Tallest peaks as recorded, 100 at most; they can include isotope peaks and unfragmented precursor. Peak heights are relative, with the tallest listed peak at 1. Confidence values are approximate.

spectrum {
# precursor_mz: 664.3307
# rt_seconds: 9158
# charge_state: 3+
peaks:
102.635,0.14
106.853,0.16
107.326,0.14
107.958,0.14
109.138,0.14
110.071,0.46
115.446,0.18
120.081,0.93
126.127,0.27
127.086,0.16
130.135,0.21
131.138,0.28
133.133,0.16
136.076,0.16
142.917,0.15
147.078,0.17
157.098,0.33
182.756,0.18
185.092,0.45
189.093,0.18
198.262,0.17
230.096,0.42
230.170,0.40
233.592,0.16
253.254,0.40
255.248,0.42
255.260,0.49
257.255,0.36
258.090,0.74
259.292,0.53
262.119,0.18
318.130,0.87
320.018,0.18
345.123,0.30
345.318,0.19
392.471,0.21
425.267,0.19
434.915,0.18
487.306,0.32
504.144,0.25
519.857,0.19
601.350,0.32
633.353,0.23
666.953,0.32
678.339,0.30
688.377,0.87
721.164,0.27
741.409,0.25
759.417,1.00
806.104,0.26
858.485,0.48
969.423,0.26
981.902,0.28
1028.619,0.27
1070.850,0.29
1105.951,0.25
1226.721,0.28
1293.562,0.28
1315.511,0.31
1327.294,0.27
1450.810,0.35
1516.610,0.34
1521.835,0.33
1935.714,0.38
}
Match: (tmt)-GVTNSAVFNIPSPC(cam)PSD (probable, 90%)
Modified residues: a TMT 6/10/11-plex tag on the N-terminus and carbamidomethylation on C14; Chemical formula: C83[13C]4H136N21[15N]O29S; Calculated mass: 1989.9669 Da; Precursor mass error: +1.7 ppm; Explained intensity: 32%; Backbone bonds with an ion: 6 of 16; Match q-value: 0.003; Neutral mass: 1989.970 Da; Peptide ends: one end was not made by the enzyme; Residues the ladder does not order: G1-T3, F8-C14, P15-D17
Explained peaks:
- imm F, 120.081
- tag reporter, 126.127
- tag reporter, 130.135
- tag reporter, 131.138
- whole tag, 230.170
- y3, 318.130
- int SPC(cam), 345.123
- b3, 487.306
- b4, 601.350
- b5, 688.377
- b6-H2O, 741.409
- b6, 759.417
- b7, 858.485

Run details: The sample was prepared from Mytilus galloprovincialis. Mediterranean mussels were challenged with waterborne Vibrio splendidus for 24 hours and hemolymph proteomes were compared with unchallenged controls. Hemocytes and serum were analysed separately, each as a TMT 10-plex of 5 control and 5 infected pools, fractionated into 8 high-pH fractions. The proteins had been digested by trypsin. The spectra were recorded on LTQ Orbitrap Elite.